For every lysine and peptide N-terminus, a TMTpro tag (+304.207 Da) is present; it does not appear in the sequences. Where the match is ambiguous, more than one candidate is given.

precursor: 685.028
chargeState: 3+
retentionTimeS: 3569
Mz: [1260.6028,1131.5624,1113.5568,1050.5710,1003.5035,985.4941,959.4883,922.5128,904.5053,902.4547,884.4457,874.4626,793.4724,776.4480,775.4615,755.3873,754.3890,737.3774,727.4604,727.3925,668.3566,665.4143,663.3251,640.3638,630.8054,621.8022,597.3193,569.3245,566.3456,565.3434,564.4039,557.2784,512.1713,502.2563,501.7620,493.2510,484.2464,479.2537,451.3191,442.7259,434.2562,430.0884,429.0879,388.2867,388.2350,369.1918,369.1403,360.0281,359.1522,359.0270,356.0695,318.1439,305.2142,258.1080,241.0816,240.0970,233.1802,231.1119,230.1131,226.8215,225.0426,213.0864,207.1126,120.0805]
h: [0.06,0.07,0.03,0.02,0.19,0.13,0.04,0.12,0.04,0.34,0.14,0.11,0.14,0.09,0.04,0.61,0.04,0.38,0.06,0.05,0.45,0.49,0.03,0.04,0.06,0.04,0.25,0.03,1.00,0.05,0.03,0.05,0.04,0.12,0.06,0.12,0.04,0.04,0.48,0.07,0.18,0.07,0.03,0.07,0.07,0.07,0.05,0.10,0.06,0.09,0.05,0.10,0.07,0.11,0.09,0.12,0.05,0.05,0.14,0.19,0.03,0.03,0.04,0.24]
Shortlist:
1. EYASFTQEQVDK, probability 0.99
Intensity explained: 75% | Order not shown by the fragments: none
Annotated peaks:
120.0805 → immonium F
230.1131 → TQ internal
240.0970 → QE-H2O internal
258.1080 → QE internal
305.2142 → cleaved tag
388.2350 → y4-H2O²⁺
434.2562 → b1
451.3191 → y1
566.3456 → y2
569.3245 → a2
597.3193 → b2
640.3638 → a3
665.4143 → y3
668.3566 → b3
727.3925 → a4
737.3774 → b4-H2O
755.3873 → b4
775.4615 → y4-H2O
776.4480 → y4-NH3
793.4724 → y4
874.4626 → a5
884.4457 → b5-H2O
902.4547 → b5
904.5053 → y5-H2O
922.5128 → y5
985.4941 → b6-H2O
1003.5035 → b6
1050.5710 → y6
1113.5568 → b7-H2O
1131.5624 → b7
1260.6028 → b8

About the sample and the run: The protein sample was treated with trypsin for digestion. Instrument of acquisition: Orbitrap Fusion Lumos.